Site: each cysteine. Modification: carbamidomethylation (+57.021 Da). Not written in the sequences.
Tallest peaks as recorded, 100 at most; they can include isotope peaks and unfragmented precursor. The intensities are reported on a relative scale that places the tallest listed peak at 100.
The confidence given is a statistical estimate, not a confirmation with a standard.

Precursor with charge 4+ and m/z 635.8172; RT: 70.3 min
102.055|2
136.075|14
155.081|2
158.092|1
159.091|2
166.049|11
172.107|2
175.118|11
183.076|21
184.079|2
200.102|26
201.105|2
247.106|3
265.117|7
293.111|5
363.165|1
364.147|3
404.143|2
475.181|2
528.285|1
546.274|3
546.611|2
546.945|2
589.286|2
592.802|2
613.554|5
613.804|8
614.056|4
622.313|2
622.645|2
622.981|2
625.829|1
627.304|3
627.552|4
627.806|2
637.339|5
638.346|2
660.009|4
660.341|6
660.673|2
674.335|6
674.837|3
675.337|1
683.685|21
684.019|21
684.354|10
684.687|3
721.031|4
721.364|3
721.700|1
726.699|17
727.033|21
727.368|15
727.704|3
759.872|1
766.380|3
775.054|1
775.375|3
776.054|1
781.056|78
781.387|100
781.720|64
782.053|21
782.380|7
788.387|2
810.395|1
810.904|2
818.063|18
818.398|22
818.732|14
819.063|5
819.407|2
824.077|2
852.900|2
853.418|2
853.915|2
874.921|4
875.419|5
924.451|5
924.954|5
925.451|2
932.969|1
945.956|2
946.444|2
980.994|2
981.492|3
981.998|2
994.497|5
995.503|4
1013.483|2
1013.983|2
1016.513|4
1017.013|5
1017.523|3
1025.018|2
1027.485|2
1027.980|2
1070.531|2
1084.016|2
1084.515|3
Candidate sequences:
* AQYEALVETNRRDVEEWYIR 99%
PTMs: none | Monoisotopic mass: 2539.2455 Da | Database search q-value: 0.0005 | Neutral mass: 2539.240 Da | Residues whose order the peaks leave open: A1-Q2, T9-D13, V14-E15, E16-I19
Matched peaks: 102.055 is imm(E) | 136.075 is imm(Y) | 158.092 is y_1-NH3 | 159.091 is imm(W) | 172.107 is a_2 | 175.118 is y_1 | 183.076 is b_2-NH3 | 184.079 is b_2-NH3 isotope | 200.102 is b_2 | 201.105 is b_2 isotope | 265.117 is internal-YE-CO | 293.111 is internal-YE | 363.165 is b_3 | 364.147 is internal-YEA | 475.181 is b_4-NH3 | 546.274 is y_12^3+ | 546.611 is y_12^3+ isotope | 546.945 is y_12^3+ 2nd isotope | 589.286 is y_13^3+ | 622.313 is y_14^3+ | 622.645 is y_14^3+ isotope | 622.981 is y_14^3+ 2nd isotope | 660.009 is y_15^3+ | 660.341 is y_15^3+ isotope | 660.673 is y_15^3+ 2nd isotope | 683.685 is y_16^3+ | 684.019 is y_16^3+ isotope | 684.354 is y_16^3+ 2nd isotope | 684.687 is y_16^3+ 3rd isotope | 726.699 is y_17^3+ | 727.033 is y_17^3+ isotope | 727.368 is y_17^3+ 2nd isotope | 727.704 is y_17^3+ 3rd isotope | 759.872 is y_11-NH3^2+ | 766.380 is y_5 | 781.056 is y_18^3+ | 781.387 is y_18^3+ isotope | 781.720 is y_18^3+ 2nd isotope | 782.053 is y_18^3+ 3rd isotope | 810.395 is y_12-NH3^2+ | 810.904 is y_12-NH3^2+ isotope | 874.921 is y_13-NH3^2+ | 875.419 is y_13-NH3^2+ isotope | 924.451 is y_14-NH3^2+ | 924.954 is y_14-NH3^2+ isotope | 925.451 is y_14-NH3^2+ 2nd isotope | 932.969 is y_14^2+ | 980.994 is y_15-NH3^2+ | 981.492 is y_15-NH3^2+ isotope | 981.998 is y_15-NH3^2+ 2nd isotope | 994.497 is y_7 | 995.503 is y_7 isotope | 1016.513 is y_16-NH3^2+ | 1017.013 is y_16-NH3^2+ isotope | 1017.523 is y_16-NH3^2+ 2nd isotope | 1025.018 is y_16^2+

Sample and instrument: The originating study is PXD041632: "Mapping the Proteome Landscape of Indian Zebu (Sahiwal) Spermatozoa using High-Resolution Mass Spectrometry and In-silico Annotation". The sample was prepared from Bos taurus. Recorded for this sample: strain: Sahiwal; material: spermatozoa. The peptides result from digestion with trypsin. The instrument used was maXis.